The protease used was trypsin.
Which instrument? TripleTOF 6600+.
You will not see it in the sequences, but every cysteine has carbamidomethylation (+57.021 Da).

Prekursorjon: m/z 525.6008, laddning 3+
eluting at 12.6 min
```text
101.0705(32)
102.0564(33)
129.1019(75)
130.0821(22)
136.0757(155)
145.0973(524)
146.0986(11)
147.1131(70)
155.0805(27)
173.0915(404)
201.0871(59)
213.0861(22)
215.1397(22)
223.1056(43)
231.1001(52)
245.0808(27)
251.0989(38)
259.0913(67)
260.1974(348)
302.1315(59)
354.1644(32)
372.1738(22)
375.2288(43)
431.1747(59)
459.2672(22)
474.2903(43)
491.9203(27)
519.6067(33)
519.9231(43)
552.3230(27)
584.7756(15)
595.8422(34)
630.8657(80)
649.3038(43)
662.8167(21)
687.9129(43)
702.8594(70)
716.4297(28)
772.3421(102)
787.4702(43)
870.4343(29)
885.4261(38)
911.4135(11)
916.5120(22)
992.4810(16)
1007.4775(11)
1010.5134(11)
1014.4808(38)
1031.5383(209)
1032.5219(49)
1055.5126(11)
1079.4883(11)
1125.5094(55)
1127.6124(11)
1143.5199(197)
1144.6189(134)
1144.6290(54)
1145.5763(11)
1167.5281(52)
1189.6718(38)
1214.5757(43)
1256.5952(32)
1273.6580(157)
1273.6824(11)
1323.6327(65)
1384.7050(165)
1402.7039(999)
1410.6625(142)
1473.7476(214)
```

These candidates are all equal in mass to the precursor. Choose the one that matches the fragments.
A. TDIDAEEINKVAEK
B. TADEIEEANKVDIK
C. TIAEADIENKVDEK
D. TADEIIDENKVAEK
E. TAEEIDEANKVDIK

E

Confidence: confident
Interpreted peaks:
mz,ion
147.11,y1
260.20,y2
375.23,y3
474.29,y4
716.43,y6
787.47,y7
916.51,y8
1031.54,y9
1144.62,y10
1273.66,y11
1402.70,y12
1473.75,y13
491.92,y13^3
173.09,b2
302.13,b3
431.17,b4
129.10,y1-H2O
1127.61,y10-NH3
1384.71,y12-H2O
155.08,b2-H2O
649.30,b12-H2O^2
1410.66,b13-H2O
145.10,a2
519.61,p-H2O^3
519.92,p-NH3^3
201.09,internal AE
259.09,internal EE
354.16,internal EEI-H2O
372.17,internal EEI
102.06,Imm-E
146.10,a2+i